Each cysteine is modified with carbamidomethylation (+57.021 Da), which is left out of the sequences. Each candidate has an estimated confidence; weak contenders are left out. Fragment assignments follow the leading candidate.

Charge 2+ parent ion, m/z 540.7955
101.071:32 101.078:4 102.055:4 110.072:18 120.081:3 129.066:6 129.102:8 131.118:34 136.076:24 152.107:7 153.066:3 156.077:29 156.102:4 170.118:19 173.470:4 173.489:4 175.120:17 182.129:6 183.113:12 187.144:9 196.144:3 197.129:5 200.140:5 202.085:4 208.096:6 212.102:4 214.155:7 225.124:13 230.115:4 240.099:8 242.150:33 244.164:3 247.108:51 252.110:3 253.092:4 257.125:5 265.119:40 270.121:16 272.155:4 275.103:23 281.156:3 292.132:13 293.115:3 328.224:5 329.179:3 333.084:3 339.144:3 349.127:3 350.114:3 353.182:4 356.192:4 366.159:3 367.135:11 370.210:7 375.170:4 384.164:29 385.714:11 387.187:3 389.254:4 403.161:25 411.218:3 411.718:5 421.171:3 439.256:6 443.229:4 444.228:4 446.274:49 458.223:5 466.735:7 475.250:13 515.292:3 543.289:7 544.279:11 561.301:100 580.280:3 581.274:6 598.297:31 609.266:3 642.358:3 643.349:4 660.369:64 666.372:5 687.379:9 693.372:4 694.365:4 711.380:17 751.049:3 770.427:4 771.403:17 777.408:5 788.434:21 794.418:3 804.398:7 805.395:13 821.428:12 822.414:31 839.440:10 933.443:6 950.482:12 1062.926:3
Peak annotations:
- 156.077: y1 +H
- 270.121: y2 +N
- 384.164: y3 +N
- 598.297: y4 +K(+86.04)
- 711.380: y5 +L
- 356.192: y5 2+
- 839.440: y6 +Q
- 242.150: b2 +IQ
- 370.210: b3 +Q
- 252.110: y2-H2O
- 253.092: y2-NH3
- 367.135: y3-NH3
- 581.274: y4-NH3
- 822.414: y6-NH3
- 225.124: b2-NH3
- 353.182: b3-NH3
- 214.155: a2
- 443.229: internal-K(+86.04)NN
- 101.071: imm Q
- 110.072: imm H
Peptide matches:
#1 IQQLK(+86.04)NNH	high
Mods: hydroxyisobutyrylation on K5 | Calculated mass: 1079.5724 Da | Mass error: +3.8 ppm | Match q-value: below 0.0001 | Source protein: ATPase inhibitor, mitochondrial (Atp5if1, O35143) | Taxon: Mus musculus | Order taken from the database: I1-Q2

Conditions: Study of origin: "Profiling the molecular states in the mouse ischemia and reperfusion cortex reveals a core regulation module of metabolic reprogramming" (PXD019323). The sample was taken from Mus musculus. Protease: trypsin. Instrument: Q Exactive Plus, HCD.